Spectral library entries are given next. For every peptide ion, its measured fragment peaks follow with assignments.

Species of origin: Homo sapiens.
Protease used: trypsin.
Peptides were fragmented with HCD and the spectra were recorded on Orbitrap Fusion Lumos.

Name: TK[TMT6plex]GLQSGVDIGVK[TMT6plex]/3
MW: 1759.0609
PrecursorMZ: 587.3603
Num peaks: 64
110.071 9
136.075 5
143.118 8
175.119 11
178.315 6
178.335 15
201.123 9
230.170 59 whole tag
237.167 4
301.186 5
301.217 5
313.244 5
330.272 5
359.157 10 SGVD internal
374.234 12
376.276 68 y1
386.261 7
409.770 15
415.285 6 K[TMT6plex]G internal
423.768 29
442.267 5 b7-H2O^2
443.281 7
444.309 5
459.314 17 b2
473.329 18
475.345 34 y2
501.312 6
508.828 9
516.334 21 b3
522.827 16
530.312 6
532.366 100 y3
544.300 5
562.340 5
563.261 5
579.368 5
581.703 5
582.034 9
591.822 6
601.426 11 a4
602.421 5
604.385 10
629.420 21 b4
643.890 10
645.450 26 y4
648.364 8
656.434 5 K[TMT6plex]GLQ internal
693.422 6
709.937 7
717.466 6
757.477 20 b5
760.476 37 y5
766.469 6
781.747 4
793.988 6
802.495 15
802.993 37
803.497 45
846.517 5
901.521 5 b7
916.561 6 y7
1003.605 7 y8
1116.622 6
1450.866 5
Conf.: 99%

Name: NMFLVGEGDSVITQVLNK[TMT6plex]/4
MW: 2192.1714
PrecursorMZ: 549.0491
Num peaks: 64
110.071 4
120.080 32 Imm-F
136.076 5
141.065 4
159.091 4
159.113 3
170.045 3
170.092 14
178.330 12
183.113 4
183.149 5
185.164 6 LV-CO internal
187.070 9 GE internal
187.144 4 IT-CO internal
197.128 6 IT-H2O internal
212.102 5 TQ-H2O internal
213.160 3 LV internal
215.140 4 IT internal
218.095 13 a2
230.113 17 TQ internal
230.170 26 whole tag
233.164 5 FL-CO internal
246.090 17 b2
261.159 6 FL internal
279.117 4 MF internal
300.196 4
317.202 8
325.187 7 ITQ-H2O internal
329.181 7 TQV internal
341.146 3
343.197 7 ITQ internal
376.134 4 b3-NH3
376.276 32 y1
393.159 44 b3
406.763 5
420.247 5
442.266 6 VITQ internal
448.243 32
473.294 10 y2-NH3
485.281 5
489.214 3 b4-NH3
490.319 100 y2
501.283 4
505.269 12
506.243 19 b4
521.299 21
586.381 6 y3-NH3
600.396 4
602.401 3
603.402 59 y3
605.310 8 b5
640.292 3
645.312 4 b6-NH3
662.336 4 b6
702.471 21 y4
738.910 3
739.358 3
758.448 3
786.459 3
830.529 6 y5
871.520 4
887.496 3
931.572 8 y6
1044.661 3 y7
Conf.: 99%

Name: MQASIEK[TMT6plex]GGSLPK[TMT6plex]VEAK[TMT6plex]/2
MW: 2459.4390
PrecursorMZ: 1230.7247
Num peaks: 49
131.747 6
136.798 36
136.811 12
139.883 7
157.739 10
178.317 31
178.337 36
188.157 11
227.148 11
230.150 8
230.169 95 whole tag
260.107 19 b2
262.884 9
376.276 30 y1
391.346 10
447.313 39 y2
576.351 32 y3
627.066 10
675.425 13 y4
754.448 11
880.030 11
894.022 14
901.080 36 y11^2
901.581 70 y11^2 13C
943.550 21
965.608 26 y12^2
1008.079 45
1017.561 31 b7
1022.156 11 y13^2
1022.632 35
1043.582 19
1052.595 13
1066.161 45
1074.578 19 b8
1101.165 15 y15^2
1101.676 59
1116.662 15
1129.735 100 y6
1131.628 14
1152.168 14
1152.663 47
1154.155 16
1213.703 22
1218.641 21 b10
1222.225 59 p-NH3^2
1304.698 12
1331.718 32 b11
1443.886 27 y10
1444.890 29 y10 13C
Conf.: 99%

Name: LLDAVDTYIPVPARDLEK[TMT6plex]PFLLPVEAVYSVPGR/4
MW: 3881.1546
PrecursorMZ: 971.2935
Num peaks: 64
136.076 19 Imm-Y
169.133 10
175.119 10 y1
178.318 19
178.338 16
187.071 10 DA internal
199.180 68 a2
227.176 23 b2
230.170 17 whole tag
286.140 20 DAV internal
300.156 21 LDA internal
312.166 15 y3-NH3
329.193 26 y3
342.203 58 b3
362.136 20 DTY-H2O internal
371.231 8
380.146 7 DTY internal
385.246 9 a4
397.211 8 PVEA internal
399.225 14 LDAV internal
413.240 21 b4
428.264 7 y4
484.313 8
515.295 18 y5
678.358 31 y6
777.426 12 y7
796.975 11
797.478 12
848.464 22 y8
853.513 23
864.984 9
895.178 11
910.557 7
960.218 34 y24^3
960.551 76 y24^3 13C
977.510 16 y9
986.071 8
986.546 11
997.917 11 y25^3
998.248 29 y25^3 13C
1001.087 12 y16^2
1007.551 7
1016.591 9
1043.095 12
1052.604 25
1076.572 9 y10
1085.950 14 y27^3
1086.284 39 y27^3 13C
1099.618 13
1100.125 21
1124.298 24 y28^3
1124.626 100
1157.650 32
1173.625 79 y11
1181.328 17
1219.335 11 y31^3
1219.669 47 y31^3 13C
1242.689 12
1286.710 16 y12
1299.240 8
1333.752 10
1342.267 14
1439.825 31 y24^2
1440.322 62 y24^2 13C
Conf.: 99%